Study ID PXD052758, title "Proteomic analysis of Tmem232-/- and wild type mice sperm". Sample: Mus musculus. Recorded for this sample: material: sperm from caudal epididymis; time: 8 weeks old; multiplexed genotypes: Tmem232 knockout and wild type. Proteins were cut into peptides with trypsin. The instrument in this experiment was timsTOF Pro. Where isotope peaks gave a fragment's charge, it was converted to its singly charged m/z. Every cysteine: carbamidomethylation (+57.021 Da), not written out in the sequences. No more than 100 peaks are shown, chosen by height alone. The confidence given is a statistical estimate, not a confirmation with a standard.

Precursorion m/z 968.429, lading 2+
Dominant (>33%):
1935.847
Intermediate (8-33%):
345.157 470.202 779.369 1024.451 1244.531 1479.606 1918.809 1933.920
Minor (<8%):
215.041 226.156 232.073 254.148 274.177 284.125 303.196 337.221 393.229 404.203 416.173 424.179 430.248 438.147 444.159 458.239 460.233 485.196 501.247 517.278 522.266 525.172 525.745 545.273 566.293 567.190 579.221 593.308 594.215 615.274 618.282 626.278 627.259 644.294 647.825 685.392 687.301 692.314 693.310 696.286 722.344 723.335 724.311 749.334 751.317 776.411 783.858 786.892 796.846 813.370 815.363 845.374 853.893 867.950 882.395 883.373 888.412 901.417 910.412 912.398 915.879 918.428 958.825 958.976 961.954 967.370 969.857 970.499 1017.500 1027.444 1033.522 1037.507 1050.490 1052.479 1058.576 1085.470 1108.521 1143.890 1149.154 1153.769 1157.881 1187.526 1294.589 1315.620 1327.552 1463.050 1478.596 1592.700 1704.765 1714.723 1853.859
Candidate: ACLISM[Oxidation]GYNMGEAEFAR (prob. 0.99)
Modifications: oxidation on M6 | Matched intensity: 53% | Bonds covered: 13 of 16 | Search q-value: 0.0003 | Organism: Mus musculus | Precursor neutral mass: 1934.843 Da | Residues whose order the peaks leave open: A1-C2, F15-R17
Assigned peaks:
232.07	b2
345.16	b3
393.23	y3
430.25	a4
458.24	b4
517.28	a5
522.27	y4
545.27	b5
593.31	y5
692.31	b6
696.29	y12++
722.34	y6
749.33	b7
779.37	y7
910.41	y8
912.40	b8
1024.45	y9
1187.53	y10
1244.53	y11
1478.60	y13
1704.77	y15
1935.85	precursor